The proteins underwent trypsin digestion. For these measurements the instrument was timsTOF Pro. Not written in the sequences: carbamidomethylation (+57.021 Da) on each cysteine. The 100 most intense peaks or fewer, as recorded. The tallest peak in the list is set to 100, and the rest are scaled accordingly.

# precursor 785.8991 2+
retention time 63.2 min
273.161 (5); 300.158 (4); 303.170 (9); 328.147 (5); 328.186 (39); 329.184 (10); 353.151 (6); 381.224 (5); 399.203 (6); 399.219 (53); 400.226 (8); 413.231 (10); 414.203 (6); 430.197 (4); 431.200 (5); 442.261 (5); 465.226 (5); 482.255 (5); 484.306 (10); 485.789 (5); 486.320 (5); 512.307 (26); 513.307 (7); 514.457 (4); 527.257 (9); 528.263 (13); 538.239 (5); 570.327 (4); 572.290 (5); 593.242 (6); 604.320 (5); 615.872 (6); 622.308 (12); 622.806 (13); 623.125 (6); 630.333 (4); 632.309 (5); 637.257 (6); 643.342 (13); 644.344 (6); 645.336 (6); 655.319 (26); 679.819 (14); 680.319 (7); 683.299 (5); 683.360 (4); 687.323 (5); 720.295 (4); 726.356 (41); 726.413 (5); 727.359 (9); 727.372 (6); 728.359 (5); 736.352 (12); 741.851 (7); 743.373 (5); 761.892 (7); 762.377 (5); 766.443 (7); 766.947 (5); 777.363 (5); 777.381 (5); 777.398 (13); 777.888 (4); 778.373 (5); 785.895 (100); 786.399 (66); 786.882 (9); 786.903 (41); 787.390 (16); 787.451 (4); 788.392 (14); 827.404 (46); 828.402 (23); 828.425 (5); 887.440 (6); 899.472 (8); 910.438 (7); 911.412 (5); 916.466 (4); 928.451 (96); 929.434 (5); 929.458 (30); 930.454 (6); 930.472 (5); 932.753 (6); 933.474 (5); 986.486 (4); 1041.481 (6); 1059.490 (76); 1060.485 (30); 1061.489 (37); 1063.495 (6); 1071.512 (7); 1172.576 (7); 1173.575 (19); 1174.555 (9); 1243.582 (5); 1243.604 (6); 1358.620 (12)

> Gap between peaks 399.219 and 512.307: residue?
A residue mass of 113.084, that of leucine or isoleucine (L/I), matches the observed gap of 113.088.

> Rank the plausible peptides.
VIDAIMTTAQSHQR
Posterior probability: 99%
Lower-ranked matches: n/a

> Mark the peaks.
{"303.170": "y(2)", "328.186": "b(3)", "353.151": "internal QSH", "399.219": "b(4)", "414.203": "y(7)^2", "484.306": "a(5)", "512.307": "b(5)", "513.307": "b(5) 13C", "527.257": "y(4)", "622.308": "y(11)^2", "622.806": "y(11)^2 13C", "643.342": "b(6)", "644.344": "b(6) 13C", "655.319": "y(5)", "679.819": "y(12)^2", "680.319": "y(12)^2 13C", "726.356": "y(6)", "727.359": "y(6) 13C", "728.359": "y(6) 13C2", "736.352": "y(13)^2", "777.381": "prec-NH3^2", "777.888": "prec-NH3^2 13C", "785.895": "prec^2", "786.399": "prec^2 13C", "786.903": "prec^2 13C2", "827.404": "y(7)", "828.402": "y(7) 13C", "910.438": "y(8)-H2O", "911.412": "y(8)-NH3", "916.466": "b(9)", "928.451": "y(8)", "929.458": "y(8) 13C", "930.454": "y(8) 13C2", "1041.481": "y(9)-H2O", "1059.490": "y(9)", "1060.485": "y(9) 13C", "1061.489": "y(9) 13C2", "1172.576": "y(10)", "1243.604": "y(11)", "1358.620": "y(12)"}